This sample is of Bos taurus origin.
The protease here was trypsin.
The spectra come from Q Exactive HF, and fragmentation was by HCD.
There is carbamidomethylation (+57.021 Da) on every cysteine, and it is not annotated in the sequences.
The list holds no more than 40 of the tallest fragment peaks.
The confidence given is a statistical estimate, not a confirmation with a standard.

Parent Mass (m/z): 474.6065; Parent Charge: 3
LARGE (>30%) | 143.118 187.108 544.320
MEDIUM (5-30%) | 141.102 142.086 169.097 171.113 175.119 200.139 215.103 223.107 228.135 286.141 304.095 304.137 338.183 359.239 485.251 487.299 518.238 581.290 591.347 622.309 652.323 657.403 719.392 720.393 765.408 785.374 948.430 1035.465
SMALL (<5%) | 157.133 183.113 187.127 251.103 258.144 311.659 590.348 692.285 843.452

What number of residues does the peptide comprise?
13 residues long.

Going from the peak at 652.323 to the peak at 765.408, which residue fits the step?
The separation is 113.085, consistent with leucine or isoleucine (L/I) at residue mass 113.084.

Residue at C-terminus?
Arginine, i.e. R.

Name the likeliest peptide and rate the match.
LMHQAALLGQALR, 99%

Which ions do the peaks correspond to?
mz,ion
175.119,y1
359.239,y3
487.299,y4
544.320,y5
581.290,b5
652.323,b6
657.403,y6
765.408,b7
Apparently also in the isolation window: DVAVSYYHFYR (3+), giving b2 215.103, b3 286.141, y2 338.183, y3 485.251, y4 622.309, y5 785.374, y6 948.430, y7 1035.465